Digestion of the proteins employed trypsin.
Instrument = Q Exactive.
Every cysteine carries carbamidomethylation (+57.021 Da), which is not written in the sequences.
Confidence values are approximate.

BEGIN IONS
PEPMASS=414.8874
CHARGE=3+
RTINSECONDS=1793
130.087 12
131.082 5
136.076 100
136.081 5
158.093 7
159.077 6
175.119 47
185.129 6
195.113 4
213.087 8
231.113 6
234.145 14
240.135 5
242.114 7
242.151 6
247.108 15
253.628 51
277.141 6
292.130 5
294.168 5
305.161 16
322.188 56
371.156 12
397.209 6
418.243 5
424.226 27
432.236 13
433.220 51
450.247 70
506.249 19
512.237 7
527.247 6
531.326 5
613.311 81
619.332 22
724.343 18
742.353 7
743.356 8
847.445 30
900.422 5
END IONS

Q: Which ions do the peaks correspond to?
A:
ion	m/z
y1 +R	175.12
y2 +F	322.19
y3 +Q	450.25
y4 +Y	613.31
y5 +E	742.35
y7 +GT	900.42
b7++	397.21
y1-NH3	158.09
y2-NH3	305.16
y3-H2O	432.24
y3-NH3	433.22
y5-H2O	724.34
b5-H2O++	242.15
internal-TG-CO	131.08
internal-TG	159.08
internal-YQ	292.13
immonium Y	136.08

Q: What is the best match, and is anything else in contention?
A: LKTGTEYQFR
Reliability: 99%
Likely also present: HRPDLIDYSK, charge 3, m/z 415.22; its peaks: y2 234.15, b2 294.17, b4 506.25, y4 512.24, b5 619.33, b7 847.45